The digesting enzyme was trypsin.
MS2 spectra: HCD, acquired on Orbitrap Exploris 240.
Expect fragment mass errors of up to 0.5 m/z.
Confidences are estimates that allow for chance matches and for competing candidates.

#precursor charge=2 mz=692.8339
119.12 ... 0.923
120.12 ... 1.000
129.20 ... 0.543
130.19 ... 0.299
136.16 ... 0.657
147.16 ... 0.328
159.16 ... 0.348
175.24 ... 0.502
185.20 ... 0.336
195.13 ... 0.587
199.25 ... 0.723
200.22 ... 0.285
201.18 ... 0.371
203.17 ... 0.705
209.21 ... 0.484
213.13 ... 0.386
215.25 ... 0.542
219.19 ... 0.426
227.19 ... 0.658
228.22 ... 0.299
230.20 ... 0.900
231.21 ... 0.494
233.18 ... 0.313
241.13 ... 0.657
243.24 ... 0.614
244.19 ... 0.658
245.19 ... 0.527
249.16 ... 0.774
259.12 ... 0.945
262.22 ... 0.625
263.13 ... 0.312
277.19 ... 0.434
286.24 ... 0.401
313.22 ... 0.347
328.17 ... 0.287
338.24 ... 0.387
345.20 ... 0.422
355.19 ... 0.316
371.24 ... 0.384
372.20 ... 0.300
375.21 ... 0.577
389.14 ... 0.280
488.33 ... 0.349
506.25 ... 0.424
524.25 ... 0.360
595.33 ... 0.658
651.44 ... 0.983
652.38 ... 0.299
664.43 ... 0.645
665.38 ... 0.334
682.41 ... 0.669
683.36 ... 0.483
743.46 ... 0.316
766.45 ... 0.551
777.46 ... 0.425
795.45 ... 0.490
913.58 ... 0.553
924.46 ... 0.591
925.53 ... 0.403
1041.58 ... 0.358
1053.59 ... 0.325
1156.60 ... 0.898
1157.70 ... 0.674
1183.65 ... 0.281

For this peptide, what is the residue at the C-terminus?
A (alanine).

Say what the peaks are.
mz,ion
203.17,y2 +LA
209.21,b2 +HA
338.24,b3 +E
524.25,b5 +SV
595.33,b6 +A
682.41,b7 +S
795.45,b8 +L
924.46,b9 +E
1053.59,b10 +E
185.20,y2-H2O
506.25,b5-H2O
389.14,b8-H2O++
925.53,b9 iso1

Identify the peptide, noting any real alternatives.
HAESVASLEEELA (confidence 0.99)

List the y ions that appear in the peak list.
y2.